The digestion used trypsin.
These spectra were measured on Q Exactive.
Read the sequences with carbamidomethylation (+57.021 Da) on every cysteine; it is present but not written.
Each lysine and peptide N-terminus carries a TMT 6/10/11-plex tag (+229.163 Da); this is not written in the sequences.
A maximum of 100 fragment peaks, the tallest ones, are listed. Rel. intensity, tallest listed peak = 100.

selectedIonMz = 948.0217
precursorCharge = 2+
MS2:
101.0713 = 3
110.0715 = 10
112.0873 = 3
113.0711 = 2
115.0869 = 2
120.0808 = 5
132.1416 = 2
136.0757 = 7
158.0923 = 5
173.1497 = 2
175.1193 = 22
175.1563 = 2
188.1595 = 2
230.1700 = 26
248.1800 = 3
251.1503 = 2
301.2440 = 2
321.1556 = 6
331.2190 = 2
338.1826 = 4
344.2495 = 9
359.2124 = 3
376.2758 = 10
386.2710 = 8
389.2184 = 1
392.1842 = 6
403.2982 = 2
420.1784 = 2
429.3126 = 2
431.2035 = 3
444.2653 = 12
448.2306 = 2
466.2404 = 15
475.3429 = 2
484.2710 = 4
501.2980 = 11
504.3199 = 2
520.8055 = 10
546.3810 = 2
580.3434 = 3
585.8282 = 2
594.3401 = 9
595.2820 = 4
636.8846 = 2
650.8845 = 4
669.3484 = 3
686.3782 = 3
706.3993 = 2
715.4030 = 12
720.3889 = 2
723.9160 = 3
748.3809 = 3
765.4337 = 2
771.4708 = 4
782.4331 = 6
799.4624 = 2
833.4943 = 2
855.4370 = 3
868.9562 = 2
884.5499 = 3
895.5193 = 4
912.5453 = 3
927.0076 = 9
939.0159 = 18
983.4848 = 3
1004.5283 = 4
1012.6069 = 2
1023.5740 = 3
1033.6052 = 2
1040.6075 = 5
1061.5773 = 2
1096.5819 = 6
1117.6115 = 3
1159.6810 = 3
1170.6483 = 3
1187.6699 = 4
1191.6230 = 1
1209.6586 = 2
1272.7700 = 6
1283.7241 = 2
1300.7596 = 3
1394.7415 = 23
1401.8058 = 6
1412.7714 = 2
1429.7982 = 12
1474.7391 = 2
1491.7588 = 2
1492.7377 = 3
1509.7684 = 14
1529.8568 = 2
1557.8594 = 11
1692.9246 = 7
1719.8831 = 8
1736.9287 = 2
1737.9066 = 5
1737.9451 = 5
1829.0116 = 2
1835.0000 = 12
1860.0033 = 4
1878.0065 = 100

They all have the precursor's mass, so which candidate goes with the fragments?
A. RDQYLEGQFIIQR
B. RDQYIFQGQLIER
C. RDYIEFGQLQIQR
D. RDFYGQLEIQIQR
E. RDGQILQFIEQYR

E

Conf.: near certain
Peaks accounted for: imm Q 101.0713 | imm R-NH3 112.0873 | imm F 120.0808 | imm Y 136.0757 | y1-NH3 158.0923 | y1 175.1193 | intact tag 230.1700 | y2-NH3 321.1556 | y2 338.1826 | b1 386.2710 | internal LQF 389.2184 | y3-H2O 448.2306 | y3 466.2404 | b2-NH3 484.2710 | b2 501.2980 | b7²⁺ 520.8055 | b8-NH3²⁺ 585.8282 | b8²⁺ 594.3401 | y4 595.2820 | b9²⁺ 650.8845 | b4-NH3 669.3484 | b4 686.3782 | b10-H2O²⁺ 706.3993 | b10²⁺ 715.4030 | a5 771.4708 | b5-NH3 782.4331 | b5 799.4624 | y6 855.4370 | a6 884.5499 | b6-NH3 895.5193 | b6 912.5453 | parent-H2O²⁺ 939.0159 | y7 983.4848 | a7 1012.6069 | b7-NH3 1023.5740 | b7 1040.6075 | y8 1096.5819 | a8 1159.6810 | b8-NH3 1170.6483 | b8 1187.6699 | y9 1209.6586 | a9 1272.7700 | b9-NH3 1283.7241 | b9 1300.7596 | y11 1394.7415 | a10 1401.8058 | b10-NH3 1412.7714 | b10 1429.7982 | y12-H2O 1491.7588 | y12-NH3 1492.7377 | y12 1509.7684 | a11 1529.8568 | b11 1557.8594